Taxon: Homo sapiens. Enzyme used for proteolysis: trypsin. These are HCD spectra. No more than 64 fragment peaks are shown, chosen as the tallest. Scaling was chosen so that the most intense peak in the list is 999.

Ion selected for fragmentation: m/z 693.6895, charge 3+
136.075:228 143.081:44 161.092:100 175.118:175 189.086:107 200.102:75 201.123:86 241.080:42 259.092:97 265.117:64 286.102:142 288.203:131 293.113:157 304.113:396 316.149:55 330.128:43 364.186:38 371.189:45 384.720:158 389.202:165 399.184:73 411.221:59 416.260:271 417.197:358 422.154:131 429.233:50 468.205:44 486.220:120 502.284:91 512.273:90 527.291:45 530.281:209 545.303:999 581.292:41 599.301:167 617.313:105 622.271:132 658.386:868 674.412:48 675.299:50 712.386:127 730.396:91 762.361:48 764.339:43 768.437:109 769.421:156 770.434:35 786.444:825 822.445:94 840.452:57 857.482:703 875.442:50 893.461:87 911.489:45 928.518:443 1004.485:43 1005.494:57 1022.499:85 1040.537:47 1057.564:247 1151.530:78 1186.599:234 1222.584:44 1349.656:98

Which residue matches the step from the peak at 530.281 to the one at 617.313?
The residue matching the gap of 87.032 is serine (S), residue mass 87.032.

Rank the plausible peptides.
TSDLISLYEEAAQIEQLR
Posterior probability: 99%

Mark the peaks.
136.075 immonium Y; 143.081 int AA; 161.092 a2; 175.118 y1; 189.086 b2; 200.102 int AQ; 201.123 int IS; 241.080 int EE-H2O; 259.092 int EE; 265.117 int YE-CO; 286.102 b3-H2O; 288.203 y2; 293.113 int YE; 304.113 b3; 316.149 int SDL; 330.128 int EEA; 364.186 int SLY; 371.189 int QIE; 384.720 y6-H2O++; 389.202 a4; 399.184 b4-H2O; 416.260 y3; 417.197 b4; 422.154 int YEE; 429.233 int SDLI; 502.284 a5; 512.273 b5-H2O; 527.291 y4-H2O; 530.281 b5; 545.303 y4; 599.301 b6-H2O; 617.313 b6; 658.386 y5; 712.386 b7-H2O; 730.396 b7; 768.437 y6-H2O; 769.421 y6-NH3; 786.444 y6; 840.452 y7-NH3; 857.482 y7; 875.442 b8-H2O; 893.461 b8; 911.489 y8-NH3; 928.518 y8; 1004.485 b9-H2O; 1022.499 b9; 1040.537 y9-NH3; 1057.564 y9; 1186.599 y10; 1222.584 b11; 1349.656 y11

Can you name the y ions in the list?
y1, y2, y3, y4, y5, y6, y7, y8, y9, y10 and y11.